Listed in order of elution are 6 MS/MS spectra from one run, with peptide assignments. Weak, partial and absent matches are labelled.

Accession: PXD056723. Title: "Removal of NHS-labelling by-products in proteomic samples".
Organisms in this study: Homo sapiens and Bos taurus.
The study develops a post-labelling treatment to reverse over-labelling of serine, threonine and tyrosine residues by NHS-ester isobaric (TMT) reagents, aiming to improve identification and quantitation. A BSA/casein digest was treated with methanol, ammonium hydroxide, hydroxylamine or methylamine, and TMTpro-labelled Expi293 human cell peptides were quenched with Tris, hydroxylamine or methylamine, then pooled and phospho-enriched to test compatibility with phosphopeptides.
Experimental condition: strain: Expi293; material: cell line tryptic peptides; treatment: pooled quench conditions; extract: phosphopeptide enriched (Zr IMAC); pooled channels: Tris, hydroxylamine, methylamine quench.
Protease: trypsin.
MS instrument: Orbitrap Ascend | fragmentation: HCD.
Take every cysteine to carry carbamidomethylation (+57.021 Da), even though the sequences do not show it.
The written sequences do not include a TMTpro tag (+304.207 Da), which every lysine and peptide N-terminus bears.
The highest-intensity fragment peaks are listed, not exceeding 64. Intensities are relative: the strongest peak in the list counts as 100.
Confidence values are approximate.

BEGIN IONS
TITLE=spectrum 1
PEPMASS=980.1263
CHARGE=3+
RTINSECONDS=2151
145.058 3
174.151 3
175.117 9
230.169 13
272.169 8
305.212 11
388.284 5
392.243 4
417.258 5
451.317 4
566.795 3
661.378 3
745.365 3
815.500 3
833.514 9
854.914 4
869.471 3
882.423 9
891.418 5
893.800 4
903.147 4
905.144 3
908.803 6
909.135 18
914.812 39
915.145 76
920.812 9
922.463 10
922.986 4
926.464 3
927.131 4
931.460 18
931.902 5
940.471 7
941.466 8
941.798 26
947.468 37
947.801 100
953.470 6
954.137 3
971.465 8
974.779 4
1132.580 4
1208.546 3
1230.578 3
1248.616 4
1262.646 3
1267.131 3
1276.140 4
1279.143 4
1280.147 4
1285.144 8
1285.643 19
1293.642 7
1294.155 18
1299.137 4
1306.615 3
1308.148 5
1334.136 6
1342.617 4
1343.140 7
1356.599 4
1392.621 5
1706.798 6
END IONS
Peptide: SS(+79.97)SISEEKGDS(+79.97)DDEKPR, probability 45%; or SSS(+79.97)ISEEKGDS(+79.97)DDEKPR, probability 25%; or SSSIS(+79.97)EEKGDS(+79.97)DDEKPR, probability 15%
Protein match: Apoptotic chromatin condensation inducer in the nucleus (ACIN1, Q9UKV3)
Organism: Homo sapiens
Measured neutral mass: 2937.357 Da
Ions assigned for the first candidate: 947.801 [prec-H3PO4+++ 13C], 947.468 [prec-H3PO4+++], 305.212 [cleaved tag], 833.514 [y4], 175.117 [y1], 272.169 [y2], 417.258 [y4++], 1132.580 [y7-H3PO4], 392.243 [b1], 854.914 [b10++], 566.795 [y7-H3PO4++], 1230.578 [y7], 815.500 [y4-H2O], 661.378 [b4-H3PO4]

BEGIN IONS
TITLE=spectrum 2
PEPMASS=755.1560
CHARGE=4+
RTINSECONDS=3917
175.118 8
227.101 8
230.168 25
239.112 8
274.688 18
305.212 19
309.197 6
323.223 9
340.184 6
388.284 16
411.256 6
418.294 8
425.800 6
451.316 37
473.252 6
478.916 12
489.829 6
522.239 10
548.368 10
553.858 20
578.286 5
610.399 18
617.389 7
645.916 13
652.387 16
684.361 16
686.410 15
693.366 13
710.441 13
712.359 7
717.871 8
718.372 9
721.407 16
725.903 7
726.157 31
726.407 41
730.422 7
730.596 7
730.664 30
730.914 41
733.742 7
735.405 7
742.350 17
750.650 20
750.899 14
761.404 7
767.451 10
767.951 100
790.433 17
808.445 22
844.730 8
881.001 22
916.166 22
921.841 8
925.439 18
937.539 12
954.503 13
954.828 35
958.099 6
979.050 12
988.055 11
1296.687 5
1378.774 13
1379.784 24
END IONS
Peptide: LKQQIAEDPELTHSS(+79.97)SNK, probability 90%; or LKQQIAEDPELTHS(+79.97)SSNK, probability 5%
Mods: phosphorylation on S15
Calculated monoisotopic mass: 3016.6052 Da
Cleavages seen: 14 of 17
Protein match: Ras-related protein Rab-23 (RAB23, Q9ULC3)
Organism: Homo sapiens
Measured neutral mass: 3016.595 Da
Order taken from the database: P9-E10, H13-S14, S16-N17
Ions assigned for the first candidate: 767.951 [b8++], 730.914 [prec-H3PO4++++ 13C], 451.316 [y1], 730.664 [prec-H3PO4++++], 881.001 [b10++], 808.445 [y5-H3PO4], 553.858 [b4++], 750.650 [prec-H2O++++], 305.212 [cleaved tag], 610.399 [b5++], 742.350 [y10++], 652.387 [y3], 721.407 [y4-H3PO4], 750.899 [prec-NH3++++], 645.916 [b6++], 710.441 [b7++], 693.366 [y10-H3PO4++], 937.539 [b11++], 979.050 [b12-H2O++], 988.055 [b12++], 522.239 [y6++], 227.101 [int. PE], 239.112 [int. TH], 418.294 [b1], 733.742 [b14+++], 489.829 [b3++], 340.184 [int. PEL], 425.800 [b2++], 473.252 [y6-H3PO4++], 578.286 [int. PELTH]

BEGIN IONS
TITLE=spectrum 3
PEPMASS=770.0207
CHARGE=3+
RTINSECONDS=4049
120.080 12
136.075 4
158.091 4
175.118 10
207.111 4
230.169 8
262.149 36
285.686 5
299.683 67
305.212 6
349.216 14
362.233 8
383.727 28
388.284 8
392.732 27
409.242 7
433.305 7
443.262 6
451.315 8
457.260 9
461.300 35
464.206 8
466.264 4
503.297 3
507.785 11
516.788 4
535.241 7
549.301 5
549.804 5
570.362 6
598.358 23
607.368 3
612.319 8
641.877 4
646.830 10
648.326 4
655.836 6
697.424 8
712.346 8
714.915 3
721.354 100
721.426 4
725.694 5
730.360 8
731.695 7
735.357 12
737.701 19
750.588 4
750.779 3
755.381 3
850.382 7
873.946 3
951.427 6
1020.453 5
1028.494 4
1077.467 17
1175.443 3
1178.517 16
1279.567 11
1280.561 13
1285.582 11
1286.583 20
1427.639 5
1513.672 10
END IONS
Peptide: GVHVSFTTGS(+79.97)TDSLASDSR, probability 95%
Mods: phosphorylation on S10
Calculated monoisotopic mass: 2307.0705 Da
Cleavages seen: 16 of 18
Measured neutral mass: 2307.040 Da
Order taken from the database: G9-S10, S16-D17
Ions assigned: 299.683 [b3++], 262.149 [y2], 461.300 [b2], 383.727 [b5-H2O++], 392.732 [b5++], 598.358 [b3], 1077.467 [y11-H3PO4], 1178.517 [y12-H3PO4], 349.216 [b4++], 1280.561 [y13-H3PO4 13C], 735.357 [y7], 120.080 [Imm-F], 507.785 [b7-H2O++], 1279.567 [y13-H3PO4], 175.118 [y1], 1513.672 [y15-H3PO4], 457.260 [b6-H2O++], 362.233 [b1], 697.424 [b4], 464.206 [y4], 850.382 [y8], 535.241 [y5], 433.305 [a2], 305.212 [cleaved tag], 570.362 [a3], 951.427 [y9], 1020.453 [y10-H3PO4], 516.788 [b7++], 158.091 [y1-NH3], 466.264 [b6++], 648.326 [y6], 1175.443 [y11], 873.946 [b15-H3PO4++]

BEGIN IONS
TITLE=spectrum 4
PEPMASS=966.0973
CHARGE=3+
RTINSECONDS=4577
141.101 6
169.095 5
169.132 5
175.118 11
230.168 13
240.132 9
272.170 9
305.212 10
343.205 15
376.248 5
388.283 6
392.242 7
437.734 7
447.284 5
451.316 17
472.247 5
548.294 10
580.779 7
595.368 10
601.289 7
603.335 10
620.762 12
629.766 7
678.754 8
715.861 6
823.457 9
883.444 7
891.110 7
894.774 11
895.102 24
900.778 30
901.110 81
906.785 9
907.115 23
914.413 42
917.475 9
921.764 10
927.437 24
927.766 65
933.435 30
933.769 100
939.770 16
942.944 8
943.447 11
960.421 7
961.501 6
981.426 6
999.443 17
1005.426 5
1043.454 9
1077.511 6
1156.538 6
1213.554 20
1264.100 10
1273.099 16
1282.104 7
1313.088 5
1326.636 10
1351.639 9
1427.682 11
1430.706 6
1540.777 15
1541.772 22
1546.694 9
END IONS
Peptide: SSS(+79.97)TRS(+79.97)GGGDLTLGLEPSEEEAPR, probability 30%; or SS(+79.97)STRS(+79.97)GGGDLTLGLEPSEEEAPR, probability 25%; or SSS(+79.97)T(+79.97)RSGGGDLTLGLEPSEEEAPR, probability 15%; or SS(+79.97)ST(+79.97)RSGGGDLTLGLEPSEEEAPR, probability 10%
Measured neutral mass: 2895.270 Da
Ions assigned for the first candidate: 914.413 [y8], 933.435 [prec-H3PO4+++], 1541.772 [y14 13C], 1213.554 [y11], 343.205 [y3], 1540.777 [y14], 943.447 [b16-H3PO4++ 13C], 1427.682 [y13], 175.118 [y1], 305.212 [cleaved tag], 1326.636 [y12], 548.294 [b3-H3PO4], 272.170 [y2], 1043.454 [y9], 678.754 [b10++], 942.944 [b16-H3PO4++], 629.766 [b10-H3PO4++], 960.421 [prec-NH3+++], 601.289 [y5], 392.242 [b1], 1156.538 [y10], 472.247 [y4]

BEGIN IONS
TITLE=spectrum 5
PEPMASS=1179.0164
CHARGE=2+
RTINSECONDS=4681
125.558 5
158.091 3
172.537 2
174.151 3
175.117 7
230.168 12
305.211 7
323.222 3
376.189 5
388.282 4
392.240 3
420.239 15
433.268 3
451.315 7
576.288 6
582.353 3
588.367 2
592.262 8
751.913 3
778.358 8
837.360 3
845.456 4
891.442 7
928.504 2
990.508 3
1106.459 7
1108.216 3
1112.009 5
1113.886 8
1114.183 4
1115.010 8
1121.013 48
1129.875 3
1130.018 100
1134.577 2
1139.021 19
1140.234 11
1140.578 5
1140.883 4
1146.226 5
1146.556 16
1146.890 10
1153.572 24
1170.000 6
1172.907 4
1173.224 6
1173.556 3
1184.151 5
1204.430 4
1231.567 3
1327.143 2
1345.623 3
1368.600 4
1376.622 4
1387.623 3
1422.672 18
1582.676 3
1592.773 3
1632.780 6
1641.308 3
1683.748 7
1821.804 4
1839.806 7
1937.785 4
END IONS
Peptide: DSS(+79.97)TCPGDYVLSVSENSR, probability 80%; or DS(+79.97)STCPGDYVLSVSENSR, probability 15%
Measured neutral mass: 2356.018 Da
Ions assigned for the first candidate: 1130.018 [prec-H3PO4++], 1153.572 [y10], 1422.672 [y13], 420.239 [b1], 592.262 [y5], 778.358 [y7], 1106.459 [b8-H3PO4], 891.442 [y8], 305.211 [cleaved tag], 1839.806 [y17-H3PO4], 175.117 [y1], 1683.748 [y15], 1170.000 [prec-H2O++], 576.288 [b3-H3PO4], 376.189 [y3], 1204.430 [b8], 1368.600 [b10-H3PO4], 1937.785 [y17], 990.508 [y9], 158.091 [y1-NH3], 392.240 [a1], 837.360 [b5-H3PO4]

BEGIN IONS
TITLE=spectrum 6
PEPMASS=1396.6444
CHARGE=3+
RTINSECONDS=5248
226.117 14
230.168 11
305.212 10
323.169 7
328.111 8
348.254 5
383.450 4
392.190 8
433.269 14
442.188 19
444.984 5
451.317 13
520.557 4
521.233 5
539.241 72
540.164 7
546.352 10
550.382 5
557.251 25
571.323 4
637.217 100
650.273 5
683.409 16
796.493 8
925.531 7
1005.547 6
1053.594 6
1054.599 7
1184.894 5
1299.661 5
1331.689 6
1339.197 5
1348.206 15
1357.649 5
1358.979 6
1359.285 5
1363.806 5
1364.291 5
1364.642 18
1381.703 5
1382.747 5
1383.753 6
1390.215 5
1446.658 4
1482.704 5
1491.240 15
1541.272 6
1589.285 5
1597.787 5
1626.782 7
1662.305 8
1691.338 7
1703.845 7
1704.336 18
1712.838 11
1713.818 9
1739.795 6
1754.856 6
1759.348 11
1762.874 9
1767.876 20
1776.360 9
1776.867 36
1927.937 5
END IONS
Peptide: QLHLEGASLELSDDDTESKTSDVNETQPPQS(+79.97)E, probability 90%
Mods: phosphorylation on S31
Calculated monoisotopic mass: 4186.9564 Da
Cleavages seen: 10 of 31
Protein match: Myosin-10 (MYH10, P35580)
Organism: Homo sapiens
Measured neutral mass: 4186.911 Da
Order taken from the database: G6-A7, S8-E10, L11-D15, T16-Q27, P29-E32
Ions assigned: 637.217 [y5], 539.241 [y5-H3PO4], 442.188 [y4-H3PO4], 683.409 [b3], 226.117 [int. QP], 433.269 [b1], 305.212 [cleaved tag], 546.352 [b2], 1776.360 [b27++], 796.493 [b4], 323.169 [int. QPP], 925.531 [b5], 540.164 [y4], 1054.599 [b7 13C], 1053.594 [b7], 1383.753 [b10 13C], 1927.937 [b15], 1382.747 [b10]